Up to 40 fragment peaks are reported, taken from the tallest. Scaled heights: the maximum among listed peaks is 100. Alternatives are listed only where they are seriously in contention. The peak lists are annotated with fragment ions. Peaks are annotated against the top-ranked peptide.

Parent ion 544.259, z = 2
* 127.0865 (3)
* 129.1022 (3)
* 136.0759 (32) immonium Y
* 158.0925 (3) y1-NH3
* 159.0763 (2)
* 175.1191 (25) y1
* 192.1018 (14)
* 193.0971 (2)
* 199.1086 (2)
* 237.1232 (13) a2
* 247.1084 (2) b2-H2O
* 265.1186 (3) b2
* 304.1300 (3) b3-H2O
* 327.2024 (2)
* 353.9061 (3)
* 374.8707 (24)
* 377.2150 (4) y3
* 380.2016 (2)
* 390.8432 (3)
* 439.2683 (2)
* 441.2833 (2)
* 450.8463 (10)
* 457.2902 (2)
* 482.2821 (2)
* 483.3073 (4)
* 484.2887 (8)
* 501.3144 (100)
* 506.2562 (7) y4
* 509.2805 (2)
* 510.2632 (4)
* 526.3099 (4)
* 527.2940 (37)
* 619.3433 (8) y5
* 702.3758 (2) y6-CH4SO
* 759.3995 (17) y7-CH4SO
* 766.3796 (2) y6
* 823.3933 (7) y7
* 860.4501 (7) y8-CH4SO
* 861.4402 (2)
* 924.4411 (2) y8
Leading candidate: YTGM[+15.9949]LETTR, 99%
Modified residues: oxidation on M4
Molecular formula: C45H74N12O17S
Theoretical neutral mass: 1086.5016 Da
Intensity explained: 37%
Bond coverage: 7 of 8
Neutral mass: 1086.503 Da

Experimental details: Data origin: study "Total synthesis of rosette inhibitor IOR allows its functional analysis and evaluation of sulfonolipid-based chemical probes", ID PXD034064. The study examines the function and protein binding partners of the bacterial sulfonolipid IOR-1A, an inhibitor of rosette formation in the choanoflagellate Salpingoeca rosetta. Synthetic photoaffinity IOR probes were applied to live cells or lysates of S. rosetta and of the bacteria Algoriphagus machipongonensis and Echinicola pacifica. After UV crosslinking, probe-bound proteins were enriched and identified by chemical proteomics. Proteolytic enzyme: trypsin.